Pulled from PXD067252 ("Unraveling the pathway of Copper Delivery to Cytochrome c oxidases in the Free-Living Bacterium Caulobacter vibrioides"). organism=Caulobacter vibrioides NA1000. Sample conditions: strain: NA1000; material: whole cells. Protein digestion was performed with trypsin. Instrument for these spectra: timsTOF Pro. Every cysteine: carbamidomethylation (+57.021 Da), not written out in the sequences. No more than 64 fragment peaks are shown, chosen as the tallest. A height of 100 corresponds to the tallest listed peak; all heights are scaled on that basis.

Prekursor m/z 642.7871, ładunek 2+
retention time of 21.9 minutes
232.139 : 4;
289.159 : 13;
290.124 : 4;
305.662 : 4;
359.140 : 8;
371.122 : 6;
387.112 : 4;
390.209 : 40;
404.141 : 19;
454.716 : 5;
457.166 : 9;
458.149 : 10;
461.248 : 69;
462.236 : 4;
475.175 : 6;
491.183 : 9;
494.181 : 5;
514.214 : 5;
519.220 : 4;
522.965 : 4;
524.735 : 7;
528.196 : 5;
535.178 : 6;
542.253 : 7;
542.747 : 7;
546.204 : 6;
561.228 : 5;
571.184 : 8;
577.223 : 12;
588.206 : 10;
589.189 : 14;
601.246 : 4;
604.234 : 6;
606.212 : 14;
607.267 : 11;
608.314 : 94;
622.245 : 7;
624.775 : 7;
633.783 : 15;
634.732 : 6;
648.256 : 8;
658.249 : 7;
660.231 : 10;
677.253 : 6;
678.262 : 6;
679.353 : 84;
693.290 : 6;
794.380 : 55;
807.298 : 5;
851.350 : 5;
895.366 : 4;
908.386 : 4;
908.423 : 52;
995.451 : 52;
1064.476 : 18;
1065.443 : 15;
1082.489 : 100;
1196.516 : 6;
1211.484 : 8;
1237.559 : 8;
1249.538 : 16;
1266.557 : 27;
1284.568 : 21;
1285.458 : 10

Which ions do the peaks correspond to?
mz,ion
232.139,y2+
289.159,y3+
390.209,y4+
461.248,y5+
608.314,y6+
679.353,y7+
794.380,y8+
908.423,y9+
454.716,y9++
995.451,y10+
1082.489,y11+
607.267,y12++
491.183,b5+
606.212,b6+
677.253,b7+
895.366,b9+
1064.476,y11-H2O+
1065.443,y11-NH3+
1196.516,y12-NH3+
359.140,b4-H2O+
588.206,b6-H2O+
589.189,b6-NH3+
660.231,b7-NH3+
807.298,b8-NH3+
633.783,p-H2O++
1284.568,p+
404.141,internal SSND

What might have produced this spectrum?
- AMSSNDAFATGGR 99%

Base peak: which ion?
m/z 1082.489 is identified as y11+, representing the last 11 residues (SSNDAFATGGR), charge 1+.